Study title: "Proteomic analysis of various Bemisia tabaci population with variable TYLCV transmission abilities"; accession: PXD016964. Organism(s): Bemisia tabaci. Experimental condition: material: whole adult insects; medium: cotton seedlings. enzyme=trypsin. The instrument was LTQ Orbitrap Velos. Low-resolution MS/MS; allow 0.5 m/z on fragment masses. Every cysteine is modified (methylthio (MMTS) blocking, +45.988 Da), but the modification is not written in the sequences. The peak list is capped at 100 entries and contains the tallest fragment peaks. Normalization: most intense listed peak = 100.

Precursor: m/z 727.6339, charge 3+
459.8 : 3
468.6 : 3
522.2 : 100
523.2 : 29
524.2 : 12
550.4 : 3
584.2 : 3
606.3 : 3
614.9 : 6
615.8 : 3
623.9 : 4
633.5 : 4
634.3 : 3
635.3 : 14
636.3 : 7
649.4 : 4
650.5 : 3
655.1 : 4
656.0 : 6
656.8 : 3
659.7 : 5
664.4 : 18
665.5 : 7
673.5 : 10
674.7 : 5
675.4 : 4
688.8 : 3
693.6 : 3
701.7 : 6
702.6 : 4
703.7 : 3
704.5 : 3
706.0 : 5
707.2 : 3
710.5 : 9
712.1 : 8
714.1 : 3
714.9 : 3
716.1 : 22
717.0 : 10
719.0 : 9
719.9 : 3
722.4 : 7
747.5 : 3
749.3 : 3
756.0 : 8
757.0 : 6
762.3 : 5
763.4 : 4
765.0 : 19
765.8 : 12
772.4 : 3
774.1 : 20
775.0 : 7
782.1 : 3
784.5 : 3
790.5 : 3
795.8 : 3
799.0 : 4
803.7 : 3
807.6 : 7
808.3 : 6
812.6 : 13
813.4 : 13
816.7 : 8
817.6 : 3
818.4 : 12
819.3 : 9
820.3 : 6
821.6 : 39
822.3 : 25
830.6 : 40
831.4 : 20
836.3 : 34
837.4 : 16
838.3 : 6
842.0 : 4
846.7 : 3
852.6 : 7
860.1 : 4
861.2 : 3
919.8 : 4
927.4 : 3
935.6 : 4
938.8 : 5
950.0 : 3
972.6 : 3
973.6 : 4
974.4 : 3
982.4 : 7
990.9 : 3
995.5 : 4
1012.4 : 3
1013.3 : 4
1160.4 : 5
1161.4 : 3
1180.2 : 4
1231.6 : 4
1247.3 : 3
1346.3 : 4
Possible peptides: {"SMNEGDKTCFSVNSIPTCR": 0.99}
Modified residues: only the fixed ones | Elemental formula: C86H141N25O31S5 | Monoisotopic mass: 2179.8829 Da | Mass error: -1.4 ppm | Intensity explained: 44% | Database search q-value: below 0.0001 | Order not shown by the fragments: S1-K7, T8-C9, F10-V12, P16-R19
Peak assignments: {"522.2": "y4", "523.2": "y4 iso1", "635.3": "y5", "636.3": "y5 iso1", "664.4": "b12-H2O^2+", "673.5": "b12^2+", "710.5": "y12^2+", "722.4": "y6", "762.3": "b7", "774.1": "b14^2+", "818.4": "y7-H2O", "821.6": "b15-H2O^2+", "830.6": "b15^2+", "836.3": "y7", "837.4": "y7 iso1", "1012.4": "b9"}